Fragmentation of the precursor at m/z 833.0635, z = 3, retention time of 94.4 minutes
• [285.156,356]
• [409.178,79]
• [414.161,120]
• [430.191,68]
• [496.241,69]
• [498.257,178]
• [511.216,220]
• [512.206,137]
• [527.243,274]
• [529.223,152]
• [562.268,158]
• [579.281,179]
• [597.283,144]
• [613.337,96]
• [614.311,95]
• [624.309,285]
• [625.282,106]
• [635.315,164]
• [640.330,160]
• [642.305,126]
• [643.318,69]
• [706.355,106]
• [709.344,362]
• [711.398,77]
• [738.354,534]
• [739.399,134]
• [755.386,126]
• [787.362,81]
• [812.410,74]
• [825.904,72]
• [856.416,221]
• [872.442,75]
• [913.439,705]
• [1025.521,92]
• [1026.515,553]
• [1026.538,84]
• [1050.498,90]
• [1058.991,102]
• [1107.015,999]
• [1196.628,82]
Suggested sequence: NGIPDSNIIVMMYDDLAHHWR
Confidence: high
Chemical formula: C110H165N31O32S2 | Bonds covered: 5 of 20 | Observed mass: 2496.169 Da | Residues the ladder does not order: N1-I3, P4-I9, V10-L16, H19-R21
Labelled peaks: 285.156 = b3 | 414.161 = int PDSN | 430.191 = int DSNI | 498.257 = y3 | 527.243 = int PDSNI | 635.315 = y4 | 640.330 = int PDSNII | 706.355 = y5 | 787.362 = y12^2 | 1107.015 = y18^2

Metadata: The sample was prepared from Adineta vaga. Sample details: material: whole animal soluble protein extract. The digestion used trypsin. Instrument | timsTOF Pro.